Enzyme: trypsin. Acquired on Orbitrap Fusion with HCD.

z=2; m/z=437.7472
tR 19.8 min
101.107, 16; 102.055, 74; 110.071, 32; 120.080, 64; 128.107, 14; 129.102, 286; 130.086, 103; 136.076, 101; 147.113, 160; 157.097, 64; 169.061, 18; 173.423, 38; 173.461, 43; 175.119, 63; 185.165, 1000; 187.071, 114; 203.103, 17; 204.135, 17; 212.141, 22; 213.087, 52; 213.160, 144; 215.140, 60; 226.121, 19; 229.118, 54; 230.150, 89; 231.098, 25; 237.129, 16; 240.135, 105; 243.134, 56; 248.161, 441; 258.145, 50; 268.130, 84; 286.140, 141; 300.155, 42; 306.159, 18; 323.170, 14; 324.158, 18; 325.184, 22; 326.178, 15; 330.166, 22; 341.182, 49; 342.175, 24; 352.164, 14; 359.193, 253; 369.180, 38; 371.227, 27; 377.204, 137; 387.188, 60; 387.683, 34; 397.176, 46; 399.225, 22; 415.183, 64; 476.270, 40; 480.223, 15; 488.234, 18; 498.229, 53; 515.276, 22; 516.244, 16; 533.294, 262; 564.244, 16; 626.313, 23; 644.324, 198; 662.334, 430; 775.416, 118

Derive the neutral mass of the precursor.
Take the m/z, subtract 1.00728, multiply what remains by 2, and you get 873.480 Da.

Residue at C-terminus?
Lysine, K.

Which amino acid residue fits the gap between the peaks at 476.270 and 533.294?
A gap of 57.024 fits glycine (G), residue mass 57.021.

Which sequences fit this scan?
VIEGVETK
Conf.: 0.99

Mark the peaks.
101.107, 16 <imm K>; 102.055, 74 <imm E>; 110.071, 32 <n/a>; 120.080, 64 <n/a>; 128.107, 14 <n/a>; 129.102, 286 <y1-H2O>; 130.086, 103 <y1-NH3>; 136.076, 101 <n/a>; 147.113, 160 <y1>; 157.097, 64 <internal GV>; 169.061, 18 <internal EG-H2O>; 173.423, 38 <n/a>; 173.461, 43 <n/a>; 175.119, 63 <n/a>; 185.165, 1000 <a2>; 187.071, 114 <internal EG>; 203.103, 17 <internal ET-CO>; 204.135, 17 <n/a>; 212.141, 22 <n/a>; 213.087, 52 <internal ET-H2O>; 213.160, 144 <b2>; 215.140, 60 <internal IE-CO>; 226.121, 19 <n/a>; 229.118, 54 <internal VE>; 230.150, 89 <y2-H2O>; 231.098, 25 <internal ET>; 237.129, 16 <n/a>; 240.135, 105 <n/a>; 243.134, 56 <internal IE>; 248.161, 441 <y2>; 258.145, 50 <y5-H2O++>; 268.130, 84 <internal EGV-H2O>; 286.140, 141 <internal EGV>; 300.155, 42 <internal IEG>; 306.159, 18 <n/a>; 323.170, 14 <n/a>; 324.158, 18 <n/a>; 325.184, 22 <n/a>; 326.178, 15 <n/a>; 330.166, 22 <internal VET>; 341.182, 49 <n/a>; 342.175, 24 <n/a>; 352.164, 14 <n/a>; 359.193, 253 <y3-H2O>; 369.180, 38 <n/a>; 371.227, 27 <a4>; 377.204, 137 <y3>; 387.188, 60 <internal GVET>; 387.683, 34 <n/a>; 397.176, 46 <n/a>; 399.225, 22 <b4>; 415.183, 64 <internal EGVE>; 476.270, 40 <y4>; 480.223, 15 <n/a>; 488.234, 18 <n/a>; 498.229, 53 <n/a>; 515.276, 22 <n/a>; 516.244, 16 <n/a>; 533.294, 262 <y5>; 564.244, 16 <n/a>; 626.313, 23 <n/a>; 644.324, 198 <y6-H2O>; 662.334, 430 <y6>; 775.416, 118 <y7>

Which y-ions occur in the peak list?
y1, y2, y3, y4, y5, y6 and y7.

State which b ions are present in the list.
b2 and b4.

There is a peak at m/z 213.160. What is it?
The m/z 213.160 peak is b2, meaning the first 2 residues (VI), charge 1+.